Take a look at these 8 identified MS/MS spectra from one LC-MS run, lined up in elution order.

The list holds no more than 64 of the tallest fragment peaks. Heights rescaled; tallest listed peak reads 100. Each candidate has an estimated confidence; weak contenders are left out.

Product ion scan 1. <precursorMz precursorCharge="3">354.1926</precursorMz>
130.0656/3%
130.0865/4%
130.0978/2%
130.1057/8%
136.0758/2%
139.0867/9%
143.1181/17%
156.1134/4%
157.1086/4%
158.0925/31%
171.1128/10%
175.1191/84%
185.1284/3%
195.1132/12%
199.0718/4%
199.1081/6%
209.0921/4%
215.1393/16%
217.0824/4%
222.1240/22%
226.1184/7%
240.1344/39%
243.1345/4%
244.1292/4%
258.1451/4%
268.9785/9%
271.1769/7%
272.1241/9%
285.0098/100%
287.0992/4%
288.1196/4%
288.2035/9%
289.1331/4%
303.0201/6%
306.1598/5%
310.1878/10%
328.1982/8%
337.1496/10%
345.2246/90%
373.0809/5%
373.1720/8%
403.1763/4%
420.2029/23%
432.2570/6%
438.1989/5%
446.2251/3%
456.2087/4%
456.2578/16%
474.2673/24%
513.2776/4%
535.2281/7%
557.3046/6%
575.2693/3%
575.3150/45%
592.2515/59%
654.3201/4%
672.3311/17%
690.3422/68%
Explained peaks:
internal-GL-CO: 143.1181
y1-H2O: 157.1086
y1-NH3: 158.0925
internal-GL: 171.1128
y1: 175.1191
internal-DT-H2O: 199.0718
a2: 215.1393
internal-DT: 217.0824
internal-EK-H2O: 240.1344
b2: 243.1345
internal-KD: 244.1292
internal-EK: 258.1451
y2-NH3: 271.1769
internal-TEG: 288.1196
y2: 288.2035
y3-NH3: 328.1982
y3: 345.2246
internal-EKD: 373.1720
y4-H2O: 456.2578
y4: 474.2673
y5-H2O: 557.3046
y5: 575.3150
y6-H2O: 672.3311
y6: 690.3422
Shortlist:
* LEKDTEGLR | very strong
Calculated mass: 1059.5560 Da
Intensity explained: 58%
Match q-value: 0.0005
Protein's organism: Equus caballus
Precursor neutral mass: 1059.556 Da

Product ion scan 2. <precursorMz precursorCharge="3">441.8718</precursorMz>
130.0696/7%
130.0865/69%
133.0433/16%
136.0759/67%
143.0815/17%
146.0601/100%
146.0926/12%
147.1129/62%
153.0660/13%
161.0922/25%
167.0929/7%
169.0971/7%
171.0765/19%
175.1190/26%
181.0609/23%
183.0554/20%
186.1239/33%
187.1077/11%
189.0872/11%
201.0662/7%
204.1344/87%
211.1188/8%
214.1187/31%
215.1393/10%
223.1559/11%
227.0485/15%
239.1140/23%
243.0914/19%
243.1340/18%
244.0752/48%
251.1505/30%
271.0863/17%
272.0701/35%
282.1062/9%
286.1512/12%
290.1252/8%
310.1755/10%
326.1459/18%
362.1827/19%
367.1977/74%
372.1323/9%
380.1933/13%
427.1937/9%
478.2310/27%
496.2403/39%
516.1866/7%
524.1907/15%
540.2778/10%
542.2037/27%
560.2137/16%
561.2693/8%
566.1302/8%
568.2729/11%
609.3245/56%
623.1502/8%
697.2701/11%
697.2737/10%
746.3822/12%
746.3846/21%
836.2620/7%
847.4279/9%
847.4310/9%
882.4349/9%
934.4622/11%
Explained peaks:
y1-NH3: 130.0865
imm(C(cam)): 133.0433
imm(Y): 136.0759
y1: 147.1129
internal-TS-CO: 161.0922
internal-TS-H2O: 171.0765
y2-H2O: 186.1239
y2-NH3: 187.1077
internal-TS: 189.0872
y2: 204.1344
internal-TH-CO: 211.1188
internal-LE-CO: 215.1393
internal-HL-CO: 223.1559
internal-TH: 239.1140
internal-LE: 243.1340
internal-HL: 251.1505
b2-H2O: 271.0863
b2-NH3: 272.0701
internal-STH: 326.1459
internal-HLE-H2O: 362.1827
y3: 367.1977
b3-H2O: 372.1323
internal-HLE: 380.1933
internal-TSTH: 427.1937
y4-H2O: 478.2310
y4: 496.2403
b5-H2O: 560.2137
y5: 609.3245
b6-H2O: 697.2737
y6: 746.3822
y7: 847.4310
y8: 934.4622
Shortlist:
* QC[Carbamidomethyl]TSTHLEYGK | very strong
Calculated mass: 1322.5925 Da
Intensity explained: 62%
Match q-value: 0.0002
Protein's organism: Equus caballus
Precursor neutral mass: 1322.594 Da

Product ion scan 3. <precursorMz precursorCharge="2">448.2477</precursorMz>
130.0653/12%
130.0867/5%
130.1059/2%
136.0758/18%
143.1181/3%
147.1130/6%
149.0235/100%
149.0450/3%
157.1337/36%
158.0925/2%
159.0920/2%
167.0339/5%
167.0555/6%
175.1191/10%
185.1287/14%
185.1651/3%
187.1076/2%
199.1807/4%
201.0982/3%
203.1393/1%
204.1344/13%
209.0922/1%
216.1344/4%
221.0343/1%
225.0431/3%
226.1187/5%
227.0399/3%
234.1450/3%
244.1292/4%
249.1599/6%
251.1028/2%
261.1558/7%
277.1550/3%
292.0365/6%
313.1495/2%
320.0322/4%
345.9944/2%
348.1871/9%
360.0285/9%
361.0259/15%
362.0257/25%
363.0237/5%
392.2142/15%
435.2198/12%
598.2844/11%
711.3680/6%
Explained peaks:
y1-NH3: 130.0867
imm(Y): 136.0758
y1: 147.1130
a2: 157.1337
b2: 185.1287
y2-NH3: 244.1292
y2: 261.1558
y3: 348.1871
y4: 435.2198
y5: 598.2844
y6: 711.3680
Shortlist:
* ALIYSSNK | very strong
Calculated mass: 894.4811 Da
Intensity explained: 31%
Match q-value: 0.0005
Protein's organism: Equus caballus
Precursor neutral mass: 894.481 Da

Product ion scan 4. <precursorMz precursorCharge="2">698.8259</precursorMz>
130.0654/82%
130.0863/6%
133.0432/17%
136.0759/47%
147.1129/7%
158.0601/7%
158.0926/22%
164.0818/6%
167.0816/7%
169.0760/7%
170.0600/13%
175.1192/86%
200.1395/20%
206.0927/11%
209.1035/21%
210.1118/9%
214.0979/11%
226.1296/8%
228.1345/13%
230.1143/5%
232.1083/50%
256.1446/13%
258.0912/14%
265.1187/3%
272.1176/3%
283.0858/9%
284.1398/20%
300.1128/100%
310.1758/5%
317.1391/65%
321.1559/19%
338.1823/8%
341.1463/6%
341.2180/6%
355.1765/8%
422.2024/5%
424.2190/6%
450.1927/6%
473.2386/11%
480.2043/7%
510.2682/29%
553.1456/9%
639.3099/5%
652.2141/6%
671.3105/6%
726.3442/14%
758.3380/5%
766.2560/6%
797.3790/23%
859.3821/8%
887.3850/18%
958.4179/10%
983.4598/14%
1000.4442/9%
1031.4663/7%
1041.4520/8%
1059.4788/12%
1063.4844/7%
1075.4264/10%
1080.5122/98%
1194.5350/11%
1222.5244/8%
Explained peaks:
a1: 133.0432
imm(Y): 136.0759
y1-NH3: 158.0926
y1: 175.1192
internal-PW-CO: 256.1446
internal-TY: 265.1187
internal-PW: 284.1398
b2-NH3: 300.1128
b2: 317.1391
y2-NH3: 321.1559
y2: 338.1823
internal-PWA: 355.1765
y3-NH3: 422.2024
y4: 510.2682
y5: 639.3099
b5: 671.3105
y6: 726.3442
b6: 758.3380
y7: 797.3790
b7: 887.3850
b8: 958.4179
y8: 983.4598
b9-H2O: 1041.4520
b9: 1059.4788
y9-NH3: 1063.4844
y9: 1080.5122
a10: 1194.5350
b10: 1222.5244
Shortlist:
* C[Carbamidomethyl]RPWASEATYR | very strong
Calculated mass: 1395.6354 Da
Intensity explained: 62%
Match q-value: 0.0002
Protein's organism: Equus caballus
Precursor neutral mass: 1395.637 Da

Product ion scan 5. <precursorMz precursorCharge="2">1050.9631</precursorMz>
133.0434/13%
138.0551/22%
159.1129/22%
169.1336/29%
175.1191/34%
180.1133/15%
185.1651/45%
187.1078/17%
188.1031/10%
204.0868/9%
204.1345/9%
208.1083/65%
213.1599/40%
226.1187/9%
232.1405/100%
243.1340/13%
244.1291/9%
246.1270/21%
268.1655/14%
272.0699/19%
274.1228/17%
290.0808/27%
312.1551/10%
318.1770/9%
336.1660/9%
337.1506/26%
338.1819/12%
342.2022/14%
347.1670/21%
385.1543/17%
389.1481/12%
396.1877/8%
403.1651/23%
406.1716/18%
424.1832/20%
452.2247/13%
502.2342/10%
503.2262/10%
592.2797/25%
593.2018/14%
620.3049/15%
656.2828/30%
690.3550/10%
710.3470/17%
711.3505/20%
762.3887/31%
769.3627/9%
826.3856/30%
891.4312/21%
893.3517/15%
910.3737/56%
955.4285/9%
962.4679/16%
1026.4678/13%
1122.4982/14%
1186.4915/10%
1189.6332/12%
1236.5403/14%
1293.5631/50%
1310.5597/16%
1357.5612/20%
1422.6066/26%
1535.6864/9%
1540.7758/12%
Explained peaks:
imm(C(cam)): 133.0434
y1: 175.1191
a2: 185.1651
b2: 213.1599
y2: 338.1819
b3: 342.2022
internal-EC[Carbamidomethyl]L-H2O: 385.1543
internal-VEC[Carbamidomethyl]: 389.1481
internal-EC[Carbamidomethyl]L: 403.1651
y3: 452.2247
b4: 502.2342
y5-CH4SO: 592.2797
y5: 656.2828
y7-CH4SO: 762.3887
y6: 769.3627
y7: 826.3856
y8-CH4SO: 891.4312
y8: 955.4285
y9-CH4SO: 962.4679
y9: 1026.4678
y10-CH4SO: 1122.4982
y10: 1186.4915
y11-CH4SO: 1236.5403
y12-CH4SO: 1293.5631
y12: 1357.5612
y13-CH4SO: 1422.6066
y14-CH4SO: 1535.6864
Shortlist:
* LVEC[Carbamidomethyl]LEGNC[Carbamidomethyl]AEGLGM[Oxidation]NYR | very strong
Calculated mass: 2099.9074 Da
Intensity explained: 43%
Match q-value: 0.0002
Protein's organism: Equus caballus
Precursor neutral mass: 2099.912 Da

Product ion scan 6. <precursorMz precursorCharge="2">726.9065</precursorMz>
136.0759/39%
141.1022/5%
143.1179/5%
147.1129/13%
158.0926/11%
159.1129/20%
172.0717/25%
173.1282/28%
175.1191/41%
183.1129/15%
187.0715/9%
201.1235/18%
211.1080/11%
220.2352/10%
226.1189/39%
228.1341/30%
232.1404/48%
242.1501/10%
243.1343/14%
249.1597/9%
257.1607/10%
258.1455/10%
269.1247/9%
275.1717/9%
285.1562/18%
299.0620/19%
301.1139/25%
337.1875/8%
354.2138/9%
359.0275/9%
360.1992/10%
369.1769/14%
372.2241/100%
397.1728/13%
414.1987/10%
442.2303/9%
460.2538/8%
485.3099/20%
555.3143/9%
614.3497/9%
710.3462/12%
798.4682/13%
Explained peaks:
y1: 147.1129
b2-NH3: 211.1080
b2: 228.1341
a3: 257.1607
y2-NH3: 258.1455
y2: 275.1717
b3: 285.1562
internal-NGE: 301.1139
y3-H2O: 354.2138
y3: 372.2241
b4-NH3: 397.1728
b4: 414.1987
internal-EIQA: 442.2303
y4: 485.3099
y5: 614.3497
y7: 798.4682
Shortlist:
* INGEIQALELPQK | very strong
Calculated mass: 1451.7984 Da
Intensity explained: 41%
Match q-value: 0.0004
Protein's organism: Equus caballus
Precursor neutral mass: 1451.798 Da

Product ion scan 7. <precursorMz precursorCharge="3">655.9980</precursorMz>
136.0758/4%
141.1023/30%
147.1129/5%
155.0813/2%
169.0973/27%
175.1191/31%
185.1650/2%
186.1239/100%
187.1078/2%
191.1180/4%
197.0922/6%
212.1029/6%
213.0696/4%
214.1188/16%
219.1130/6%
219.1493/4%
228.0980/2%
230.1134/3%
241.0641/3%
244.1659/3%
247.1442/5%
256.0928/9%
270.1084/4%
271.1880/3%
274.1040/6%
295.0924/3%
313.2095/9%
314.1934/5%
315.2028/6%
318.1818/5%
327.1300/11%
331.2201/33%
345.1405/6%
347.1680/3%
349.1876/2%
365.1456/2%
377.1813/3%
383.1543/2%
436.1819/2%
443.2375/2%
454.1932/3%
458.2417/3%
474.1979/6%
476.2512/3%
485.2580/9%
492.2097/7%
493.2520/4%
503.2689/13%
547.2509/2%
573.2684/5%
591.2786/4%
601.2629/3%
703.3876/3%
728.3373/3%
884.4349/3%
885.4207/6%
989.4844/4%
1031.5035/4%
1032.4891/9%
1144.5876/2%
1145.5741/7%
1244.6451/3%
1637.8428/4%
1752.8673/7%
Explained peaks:
y1: 175.1191
a2: 186.1239
internal-AF-CO: 191.1180
b2-NH3: 197.0922
internal-GTA-H2O: 212.1029
b2: 214.1188
internal-AF: 219.1130
internal-FV-CO: 219.1493
internal-GTA: 230.1134
internal-FV: 247.1442
internal-DGT-H2O: 256.0928
internal-DGT: 274.1040
y2-H2O: 313.2095
y2-NH3: 314.1934
internal-AFV: 318.1818
y2: 331.2201
internal-DGTA: 345.1405
internal-GTAF: 377.1813
y4-H2O: 485.2580
y4: 503.2689
y6-H2O: 728.3373
y8-H2O: 884.4349
y8-NH3: 885.4207
y9-H2O: 1031.5035
y9-NH3: 1032.4891
y10-H2O: 1144.5876
y10-NH3: 1145.5741
y11-NH3: 1244.6451
y15: 1637.8428
y16: 1752.8673
Shortlist:
* NVDGTAFVIFGVQDGDRR | strong
Calculated mass: 1964.9704 Da
Intensity explained: 65%
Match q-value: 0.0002
Protein's organism: Equus caballus
Precursor neutral mass: 1964.972 Da

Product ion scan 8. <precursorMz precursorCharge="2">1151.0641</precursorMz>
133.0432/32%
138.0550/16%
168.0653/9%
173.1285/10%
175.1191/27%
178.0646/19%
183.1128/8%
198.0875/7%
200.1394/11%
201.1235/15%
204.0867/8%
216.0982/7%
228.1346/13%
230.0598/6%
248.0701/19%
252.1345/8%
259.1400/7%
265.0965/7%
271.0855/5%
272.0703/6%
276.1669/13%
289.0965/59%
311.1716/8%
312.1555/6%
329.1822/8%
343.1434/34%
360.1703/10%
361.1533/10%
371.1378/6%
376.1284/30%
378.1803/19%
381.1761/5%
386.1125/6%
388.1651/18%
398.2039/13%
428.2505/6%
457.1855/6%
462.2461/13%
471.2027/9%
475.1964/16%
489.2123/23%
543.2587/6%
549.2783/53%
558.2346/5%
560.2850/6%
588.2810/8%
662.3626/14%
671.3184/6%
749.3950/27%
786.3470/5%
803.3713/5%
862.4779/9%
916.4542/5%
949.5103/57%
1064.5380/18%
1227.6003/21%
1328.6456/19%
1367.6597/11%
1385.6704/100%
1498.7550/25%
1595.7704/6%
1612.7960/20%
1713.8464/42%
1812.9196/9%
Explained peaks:
imm(C(cam)): 133.0432
a2: 173.1285
y1: 175.1191
b2-H2O: 183.1128
internal-TN-H2O: 198.0875
internal-QV-CO: 200.1394
b2: 201.1235
internal-TN: 216.0982
internal-QV: 228.1346
internal-SC[Carbamidomethyl]-H2O: 230.0598
internal-SC[Carbamidomethyl]: 248.0701
y2-NH3: 259.1400
y2: 276.1669
internal-C[Carbamidomethyl]Q: 289.0965
internal-QVT-H2O: 311.1716
internal-QVT: 329.1822
b3-H2O: 343.1434
b3: 361.1533
internal-SC[Carbamidomethyl]Q: 376.1284
internal-C[Carbamidomethyl]QV: 388.1651
internal-VTNL: 428.2505
y3: 462.2461
b4-H2O: 471.2027
internal-SC[Carbamidomethyl]QV: 475.1964
b4: 489.2123
y4: 549.2783
a5: 560.2850
b5: 588.2810
y5: 662.3626
b6-H2O: 671.3184
y6: 749.3950
b7-NH3: 786.3470
b7: 803.3713
y7: 862.4779
b8: 916.4542
y8: 949.5103
y9: 1064.5380
y10: 1227.6003
y11: 1328.6456
y12-H2O: 1367.6597
y12: 1385.6704
y13: 1498.7550
y14-NH3: 1595.7704
y14: 1612.7960
y15: 1713.8464
y16: 1812.9196
Shortlist:
* LSC[Carbamidomethyl]QVTNLGTYDSLSISWTR | very strong
Calculated mass: 2300.1107 Da
Intensity explained: 84%
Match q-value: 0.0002
Protein's organism: Equus caballus
Precursor neutral mass: 2300.114 Da

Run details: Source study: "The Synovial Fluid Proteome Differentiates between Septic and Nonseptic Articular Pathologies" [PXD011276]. The material is from Equus caballus. The digest was prepared with trypsin. For these measurements the instrument was Q Exactive.